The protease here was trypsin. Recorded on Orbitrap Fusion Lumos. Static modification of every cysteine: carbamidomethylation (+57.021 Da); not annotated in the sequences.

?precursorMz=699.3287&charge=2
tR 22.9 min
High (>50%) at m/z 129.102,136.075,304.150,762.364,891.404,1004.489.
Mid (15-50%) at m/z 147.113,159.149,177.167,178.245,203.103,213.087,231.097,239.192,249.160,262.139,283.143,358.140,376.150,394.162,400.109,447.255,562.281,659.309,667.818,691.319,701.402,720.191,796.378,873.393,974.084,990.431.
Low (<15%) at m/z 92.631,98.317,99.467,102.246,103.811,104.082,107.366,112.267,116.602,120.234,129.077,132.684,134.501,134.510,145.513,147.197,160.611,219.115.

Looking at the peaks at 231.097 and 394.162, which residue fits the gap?
Gap: 163.065 | Match: tyrosine (Y) | Residue mass: 163.063

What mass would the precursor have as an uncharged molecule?
1396.643 Da = 2 × (m/z − 1.00728).

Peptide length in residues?
The peptide is 12 residues long.

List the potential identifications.
ETYLEAEN(deam)GKDK (confidence 0.90)

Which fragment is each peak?
136.08 -> immonium Y; 891.40 -> y8; 762.36 -> y7; 129.10 -> y1-H2O; 1004.49 -> y9; 376.15 -> b3-H2O; 447.26 -> y4; 213.09 -> b2-H2O; 147.11 -> y1; 873.39 -> y8-H2O; 231.10 -> b2; 562.28 -> y5; 203.10 -> a2; 394.16 -> b3; 262.14 -> y2; 691.32 -> y6